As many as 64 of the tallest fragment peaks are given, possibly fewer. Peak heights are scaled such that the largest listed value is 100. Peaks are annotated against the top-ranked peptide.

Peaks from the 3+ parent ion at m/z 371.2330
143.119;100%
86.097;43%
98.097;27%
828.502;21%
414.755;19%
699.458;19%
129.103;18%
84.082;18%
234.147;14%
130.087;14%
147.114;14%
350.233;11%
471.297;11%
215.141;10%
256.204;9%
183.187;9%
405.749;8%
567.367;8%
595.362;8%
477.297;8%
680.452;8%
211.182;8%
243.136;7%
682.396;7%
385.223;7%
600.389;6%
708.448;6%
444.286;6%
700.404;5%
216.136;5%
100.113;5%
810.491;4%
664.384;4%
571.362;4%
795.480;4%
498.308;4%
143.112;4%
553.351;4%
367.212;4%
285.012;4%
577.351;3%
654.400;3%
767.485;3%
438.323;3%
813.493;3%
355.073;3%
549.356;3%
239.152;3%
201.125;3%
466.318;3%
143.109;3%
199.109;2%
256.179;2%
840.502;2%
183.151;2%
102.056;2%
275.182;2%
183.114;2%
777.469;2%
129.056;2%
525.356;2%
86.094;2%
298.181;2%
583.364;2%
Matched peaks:
imm K-17 84.082
imm L/I 86.097
y1-18 129.103
y1-17 130.087
a1 143.119
y1 147.114
y2-18 216.136
y2 234.147
a2 256.204
y7-18^2+ 405.749
y7^2+ 414.755
y8^2+ 471.297
int. DIIR 498.308
y5-17 583.364
y5 600.389
y7-18 810.491
y7 828.502
Top hit: [+42.0106]-KLDIIRPSK
Confidence: 0.98
Calculated monoisotopic mass: 1110.6761 Da
Precursor error: +1.0 ppm
Explained intensity: 56%
Order taken from the database: D3-I4, I5-P7

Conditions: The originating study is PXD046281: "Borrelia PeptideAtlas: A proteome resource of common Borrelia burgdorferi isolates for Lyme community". The sample comes from Borreliella burgdorferi. Experimental condition: run type: fraction series; strain: B31-5A4; extract: total proteome, high pH reversed-phase fractionation; fraction: fraction 8.